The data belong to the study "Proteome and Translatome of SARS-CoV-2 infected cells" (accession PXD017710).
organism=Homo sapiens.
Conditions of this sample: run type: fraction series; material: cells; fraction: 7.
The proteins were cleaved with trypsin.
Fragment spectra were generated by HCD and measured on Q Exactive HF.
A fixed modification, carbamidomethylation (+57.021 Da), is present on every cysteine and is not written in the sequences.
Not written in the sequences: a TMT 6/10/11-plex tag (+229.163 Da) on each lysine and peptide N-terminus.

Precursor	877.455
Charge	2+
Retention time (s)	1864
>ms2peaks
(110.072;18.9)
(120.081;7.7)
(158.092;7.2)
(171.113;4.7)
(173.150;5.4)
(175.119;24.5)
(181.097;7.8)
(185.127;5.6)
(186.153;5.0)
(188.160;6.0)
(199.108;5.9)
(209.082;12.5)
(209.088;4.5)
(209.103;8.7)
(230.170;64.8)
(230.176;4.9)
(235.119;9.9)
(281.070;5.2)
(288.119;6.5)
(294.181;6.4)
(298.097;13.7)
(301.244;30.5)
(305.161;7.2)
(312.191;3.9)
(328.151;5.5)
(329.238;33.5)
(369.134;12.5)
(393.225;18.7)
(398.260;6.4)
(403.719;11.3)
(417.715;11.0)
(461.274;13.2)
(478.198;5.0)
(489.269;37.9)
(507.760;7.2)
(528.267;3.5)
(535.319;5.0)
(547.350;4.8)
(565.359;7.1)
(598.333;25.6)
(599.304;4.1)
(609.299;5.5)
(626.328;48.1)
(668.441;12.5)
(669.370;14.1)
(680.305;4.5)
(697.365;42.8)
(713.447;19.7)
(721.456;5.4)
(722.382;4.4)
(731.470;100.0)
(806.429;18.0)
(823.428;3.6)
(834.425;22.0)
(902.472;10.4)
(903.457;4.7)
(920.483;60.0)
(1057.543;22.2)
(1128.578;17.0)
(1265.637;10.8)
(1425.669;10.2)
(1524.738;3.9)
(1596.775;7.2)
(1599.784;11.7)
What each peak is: 175.119 y1 +R | 393.225 y3 +AF | 609.299 y5 +SE | 722.382 y6 +L | 823.428 y7 +T | 920.483 y8 +P | 1057.543 y9 +H | 1128.578 y10 +A | 1265.637 y11 +H | 1425.669 y12 +C | 329.238 b1 +V | 489.269 b2 +C | 626.328 b3 +H | 697.365 b4 +A | 834.425 b5 +H | 158.092 y1-NH3 | 305.161 y2-NH3 | 902.472 y8-H2O | 903.457 y8-NH3 | 507.760 b7-H2O(2+) | 301.244 a1 | 461.274 a2 | 598.333 a3 | 669.370 a4 | 806.429 a5 | 171.113 int PT-CO | 181.097 int PT-H2O | 199.108 int PT | 209.103 int HA | 235.119 int HP | 288.119 int SEA | 294.181 int PTL-H2O | 298.097 int CH | 312.191 int PTL | 369.134 int CHA | 528.267 int PTLSE | 599.304 int PTLSEA | 110.072 immonium H | 120.081 immonium F | 230.170 intact tag
Best match: VCHAHPTLSEAFR (confident, 99%)
Modified residues: only the fixed ones; Theoretical neutral mass: 1752.8933 Da; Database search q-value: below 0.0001; From protein: Dihydrolipoyl dehydrogenase, mitochondrial (DLD, P09622); Location: 483-495; Precursor neutral mass: 1752.895 Da